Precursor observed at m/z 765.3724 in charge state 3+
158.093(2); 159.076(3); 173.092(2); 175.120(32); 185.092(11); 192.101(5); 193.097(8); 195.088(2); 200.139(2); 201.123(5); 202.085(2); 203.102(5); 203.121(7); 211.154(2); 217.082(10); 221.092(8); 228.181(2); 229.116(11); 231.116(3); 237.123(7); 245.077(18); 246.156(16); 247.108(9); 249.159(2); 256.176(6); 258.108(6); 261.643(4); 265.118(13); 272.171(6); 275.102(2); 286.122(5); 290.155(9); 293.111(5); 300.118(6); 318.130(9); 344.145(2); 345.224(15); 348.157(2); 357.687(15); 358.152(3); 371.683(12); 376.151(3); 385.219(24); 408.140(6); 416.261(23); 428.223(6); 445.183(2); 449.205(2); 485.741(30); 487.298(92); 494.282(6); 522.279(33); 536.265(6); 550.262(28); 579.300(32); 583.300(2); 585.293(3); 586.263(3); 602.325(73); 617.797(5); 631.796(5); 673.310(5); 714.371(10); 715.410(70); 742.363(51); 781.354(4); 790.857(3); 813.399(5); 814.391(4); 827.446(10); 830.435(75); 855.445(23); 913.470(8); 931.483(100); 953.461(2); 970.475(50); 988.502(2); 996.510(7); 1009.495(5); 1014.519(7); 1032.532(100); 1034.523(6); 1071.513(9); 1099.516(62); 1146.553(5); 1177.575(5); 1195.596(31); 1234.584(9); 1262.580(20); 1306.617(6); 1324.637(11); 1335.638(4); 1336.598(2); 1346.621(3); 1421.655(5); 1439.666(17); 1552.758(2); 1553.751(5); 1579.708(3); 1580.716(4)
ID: RVEHGYLDEYTTDLDAAVAR [confident]
PTMs: none
Calculated mass: 2293.0975 Da
Matched intensity: 89%
Cleavages seen: 18 of 19
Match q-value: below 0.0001
Fragment annotation: 158.093 = y1-NH3, 175.120 = y1, 185.092 = internal TT-H2O, 193.097 = internal GY-CO, 195.088 = internal HG, 203.102 = internal TT, 217.082 = internal TD, 221.092 = internal GY, 228.181 = a2, 237.123 = internal YT-CO, 245.077 = internal DE, 246.156 = y2, 247.108 = internal YT-H2O, 256.176 = b2, 258.108 = internal DAA, 261.643 = b4^2, 265.118 = internal YT, 275.102 = internal EY-H2O, 290.155 = b5^2, 293.111 = internal EY, 300.118 = internal TTD-H2O, 318.130 = internal TTD, 344.145 = internal DLD, 345.224 = y3, 358.152 = internal HGY, 371.683 = b6^2, 385.219 = b3, 408.140 = internal DEY, 416.261 = y4, 428.223 = b7^2, 449.205 = internal GYLD, 485.741 = b8^2, 487.298 = y5, 494.282 = a4, 522.279 = b4, 550.262 = b9^2, 579.300 = b5, 585.293 = y6-NH3, 602.325 = y6, 631.796 = b10^2, 673.310 = b11-H2O^2, 714.371 = a6, 715.410 = y7, 742.363 = b6, 781.354 = b13-H2O^2, 827.446 = a7, 830.435 = y8, 855.445 = b7, 913.470 = y9-H2O, 931.483 = y9, 970.475 = b8, 1014.519 = y10-H2O, 1032.532 = y10, 1099.516 = b9, 1177.575 = y11-H2O, 1195.596 = y11, 1234.584 = a10, 1262.580 = b10, 1306.617 = y12-H2O, 1324.637 = y12, 1421.655 = y13-H2O, 1439.666 = y13, 1552.758 = y14, 1579.708 = b13, 1580.716 = b13+i

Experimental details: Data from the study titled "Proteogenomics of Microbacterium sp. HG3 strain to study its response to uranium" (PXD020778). The specimen is from Microbacterium sp. Sample details: strain: HG3. For digestion, trypsin was used. Note that the instrument was Q Exactive HF.